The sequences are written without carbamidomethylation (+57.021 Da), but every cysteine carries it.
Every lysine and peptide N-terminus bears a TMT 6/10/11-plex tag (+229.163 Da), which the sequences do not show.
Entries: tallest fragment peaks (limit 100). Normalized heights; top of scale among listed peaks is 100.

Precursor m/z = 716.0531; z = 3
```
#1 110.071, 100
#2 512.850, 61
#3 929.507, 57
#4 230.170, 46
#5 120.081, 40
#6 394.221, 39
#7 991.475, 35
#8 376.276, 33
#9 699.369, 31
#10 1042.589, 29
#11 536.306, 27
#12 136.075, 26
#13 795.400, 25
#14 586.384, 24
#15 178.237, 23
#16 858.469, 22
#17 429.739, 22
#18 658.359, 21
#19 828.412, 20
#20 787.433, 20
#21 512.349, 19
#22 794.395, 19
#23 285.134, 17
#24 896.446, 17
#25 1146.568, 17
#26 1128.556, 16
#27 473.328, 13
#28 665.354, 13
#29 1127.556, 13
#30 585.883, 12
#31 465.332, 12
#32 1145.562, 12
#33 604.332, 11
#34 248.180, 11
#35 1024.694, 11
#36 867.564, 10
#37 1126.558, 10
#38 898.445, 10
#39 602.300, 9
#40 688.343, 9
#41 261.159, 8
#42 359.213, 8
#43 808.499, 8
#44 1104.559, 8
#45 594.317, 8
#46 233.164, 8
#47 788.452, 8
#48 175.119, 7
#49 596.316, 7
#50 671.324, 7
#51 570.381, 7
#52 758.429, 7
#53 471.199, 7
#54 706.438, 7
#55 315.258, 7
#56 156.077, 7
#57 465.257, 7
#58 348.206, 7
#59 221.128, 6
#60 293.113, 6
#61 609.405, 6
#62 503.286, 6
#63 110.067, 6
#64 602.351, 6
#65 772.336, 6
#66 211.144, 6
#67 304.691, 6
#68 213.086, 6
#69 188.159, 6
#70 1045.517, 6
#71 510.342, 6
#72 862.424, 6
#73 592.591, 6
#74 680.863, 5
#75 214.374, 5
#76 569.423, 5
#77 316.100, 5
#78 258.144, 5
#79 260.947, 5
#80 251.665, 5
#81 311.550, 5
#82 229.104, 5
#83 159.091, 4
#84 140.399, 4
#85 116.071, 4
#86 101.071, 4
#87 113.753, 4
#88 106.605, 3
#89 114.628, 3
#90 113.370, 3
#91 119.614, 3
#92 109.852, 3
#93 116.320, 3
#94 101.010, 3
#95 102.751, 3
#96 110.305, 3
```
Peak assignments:
b7+: 929.507
whole tag: 230.170
y5+: 991.475
y1+: 376.276
y3+: 699.369
b8+: 1042.589
y2+: 536.306
imm(Y): 136.075
b6+: 858.469
y4+: 828.412
b5+: 787.433
y6+: 1104.559
a1+: 315.258
b2+: 503.286
b3+: 602.351
imm(Q): 101.071
Putative peptide: LCVQGAALIYEYCK
Estimated probability: 99%
Calculated mass: 2145.1368 Da
Share of listed intensity explained: 29%
Bonds covered: 11 of 13
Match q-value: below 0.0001
Protein: L-2-hydroxyglutarate dehydrogenase, mitochondrial (L2HGDH, A0ABI7WK43)
Location: 118-131
Taxon: Felis catus
Order taken from the database: L1-C2, Q4-G5

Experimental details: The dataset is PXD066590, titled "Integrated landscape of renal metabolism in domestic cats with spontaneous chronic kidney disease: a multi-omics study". Material from Felis catus was analysed. Conditions of this sample: material: kidney medulla. Digestion enzyme: trypsin. The measurements were made on Orbitrap Fusion Lumos.